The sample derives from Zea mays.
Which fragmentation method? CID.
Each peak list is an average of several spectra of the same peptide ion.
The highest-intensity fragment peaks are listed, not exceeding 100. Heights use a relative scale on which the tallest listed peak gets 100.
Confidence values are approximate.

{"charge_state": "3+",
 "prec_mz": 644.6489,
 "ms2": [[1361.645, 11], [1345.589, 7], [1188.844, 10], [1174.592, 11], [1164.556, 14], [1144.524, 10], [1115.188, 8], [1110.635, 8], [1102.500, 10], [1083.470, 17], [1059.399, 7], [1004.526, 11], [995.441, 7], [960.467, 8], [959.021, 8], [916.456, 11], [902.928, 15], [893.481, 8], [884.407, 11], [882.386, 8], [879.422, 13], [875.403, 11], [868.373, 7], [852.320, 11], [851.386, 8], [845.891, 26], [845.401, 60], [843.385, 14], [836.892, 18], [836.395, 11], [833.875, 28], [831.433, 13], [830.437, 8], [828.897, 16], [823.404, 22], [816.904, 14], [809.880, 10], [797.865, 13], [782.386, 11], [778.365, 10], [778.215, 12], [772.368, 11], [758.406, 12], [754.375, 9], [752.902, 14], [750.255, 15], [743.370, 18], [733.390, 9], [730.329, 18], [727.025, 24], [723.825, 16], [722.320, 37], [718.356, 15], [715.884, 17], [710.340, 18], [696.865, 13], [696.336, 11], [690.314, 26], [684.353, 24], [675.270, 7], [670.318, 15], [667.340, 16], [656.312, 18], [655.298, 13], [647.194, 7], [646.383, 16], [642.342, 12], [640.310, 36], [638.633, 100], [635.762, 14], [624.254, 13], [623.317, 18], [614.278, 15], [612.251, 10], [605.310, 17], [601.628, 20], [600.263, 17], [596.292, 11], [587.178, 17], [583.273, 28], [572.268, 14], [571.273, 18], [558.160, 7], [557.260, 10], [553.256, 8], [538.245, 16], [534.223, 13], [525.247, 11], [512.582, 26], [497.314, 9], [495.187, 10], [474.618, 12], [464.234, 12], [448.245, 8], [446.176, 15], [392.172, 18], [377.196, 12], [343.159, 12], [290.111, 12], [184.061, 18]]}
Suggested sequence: ELSGVHFAMEFLHAN[Deamidated]TK
Probability: 0.90
Monoisotopic mass: 1930.9247 Da
Intensity explained: 32%
Peak labels: 571.273 -> y(5); 684.353 -> y(6); 831.433 -> y(7); 960.467 -> y(8); 655.298 -> y(11)++; 723.825 -> y(12)++; 845.401 -> y(15)++; 601.628 -> y(16)+++; 623.317 -> b(6); 1361.645 -> b(12); 553.256 -> y(5)-H2O; 667.340 -> y(6)-NH3; 1144.524 -> y(10)-H2O; 836.395 -> y(15)-H2O++; 836.892 -> y(15)-NH3++; 605.310 -> b(6)-H2O; 823.404 -> b(8)-H2O; 1083.470 -> b(10)-H2O; 833.875 -> b(15)-H2O++; 884.407 -> b(16)-H2O++; 638.633 -> p-H2O+++; 845.891 -> y(15)++ iso1